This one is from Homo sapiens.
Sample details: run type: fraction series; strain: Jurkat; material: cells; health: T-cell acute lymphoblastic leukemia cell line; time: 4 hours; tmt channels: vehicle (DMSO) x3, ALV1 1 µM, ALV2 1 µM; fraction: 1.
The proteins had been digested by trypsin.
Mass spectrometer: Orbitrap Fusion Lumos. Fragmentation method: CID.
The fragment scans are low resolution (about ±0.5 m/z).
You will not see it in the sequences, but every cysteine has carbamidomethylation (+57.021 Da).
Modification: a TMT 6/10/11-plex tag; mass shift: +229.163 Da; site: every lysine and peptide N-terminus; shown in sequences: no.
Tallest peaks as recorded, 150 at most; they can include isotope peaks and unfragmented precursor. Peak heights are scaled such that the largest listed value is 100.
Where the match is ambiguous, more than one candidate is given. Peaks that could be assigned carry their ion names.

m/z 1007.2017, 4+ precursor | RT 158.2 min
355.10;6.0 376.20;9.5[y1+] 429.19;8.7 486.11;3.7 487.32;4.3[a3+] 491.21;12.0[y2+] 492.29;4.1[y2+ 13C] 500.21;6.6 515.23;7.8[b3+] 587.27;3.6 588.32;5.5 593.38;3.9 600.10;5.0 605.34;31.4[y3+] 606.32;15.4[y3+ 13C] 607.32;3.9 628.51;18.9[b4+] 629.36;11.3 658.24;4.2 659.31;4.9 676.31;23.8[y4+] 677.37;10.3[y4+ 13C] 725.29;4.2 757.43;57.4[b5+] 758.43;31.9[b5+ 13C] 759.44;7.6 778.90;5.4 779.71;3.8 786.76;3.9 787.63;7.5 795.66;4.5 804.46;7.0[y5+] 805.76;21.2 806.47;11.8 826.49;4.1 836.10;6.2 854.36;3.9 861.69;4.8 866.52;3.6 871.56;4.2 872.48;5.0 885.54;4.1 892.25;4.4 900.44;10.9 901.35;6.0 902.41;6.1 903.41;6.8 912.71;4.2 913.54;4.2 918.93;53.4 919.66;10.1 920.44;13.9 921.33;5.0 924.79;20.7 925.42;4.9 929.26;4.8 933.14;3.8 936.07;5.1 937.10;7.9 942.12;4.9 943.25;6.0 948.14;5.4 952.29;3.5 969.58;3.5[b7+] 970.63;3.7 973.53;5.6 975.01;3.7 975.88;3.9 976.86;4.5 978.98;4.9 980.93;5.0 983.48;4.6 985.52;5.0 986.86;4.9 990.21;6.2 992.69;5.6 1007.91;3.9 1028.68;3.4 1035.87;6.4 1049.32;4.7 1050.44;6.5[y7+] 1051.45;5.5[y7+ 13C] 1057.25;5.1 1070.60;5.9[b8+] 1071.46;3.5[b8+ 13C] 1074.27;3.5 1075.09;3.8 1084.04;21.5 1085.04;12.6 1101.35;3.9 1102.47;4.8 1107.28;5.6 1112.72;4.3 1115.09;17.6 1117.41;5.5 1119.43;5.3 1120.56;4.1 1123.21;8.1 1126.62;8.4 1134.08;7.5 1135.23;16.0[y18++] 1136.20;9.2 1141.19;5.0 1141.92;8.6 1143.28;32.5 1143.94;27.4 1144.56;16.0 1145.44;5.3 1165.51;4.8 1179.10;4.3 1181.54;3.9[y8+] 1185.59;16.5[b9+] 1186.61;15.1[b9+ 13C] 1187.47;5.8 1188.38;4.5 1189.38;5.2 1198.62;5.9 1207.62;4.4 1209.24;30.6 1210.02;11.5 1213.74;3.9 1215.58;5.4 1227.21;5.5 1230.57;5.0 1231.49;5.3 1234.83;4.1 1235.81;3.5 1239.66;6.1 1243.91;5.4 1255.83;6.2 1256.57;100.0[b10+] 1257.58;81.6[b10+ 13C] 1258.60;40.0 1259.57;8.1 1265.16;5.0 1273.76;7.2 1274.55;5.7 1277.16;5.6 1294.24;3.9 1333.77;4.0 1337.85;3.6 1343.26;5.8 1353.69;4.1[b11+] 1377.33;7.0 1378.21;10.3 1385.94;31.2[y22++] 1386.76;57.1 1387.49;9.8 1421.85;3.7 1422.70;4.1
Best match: EGVIEPDTDAPQEM(+15.99)GDENAEITEEMMDQANDK - low, 45% or EGVIEPDTDAPQEMGDENAEITEEM(+15.99)MDQANDK - very low, 35% or EGVIEPDTDAPQEMGDENAEITEEMM(+15.99)DQANDK - very low, 10%
Protein's organism: Homo sapiens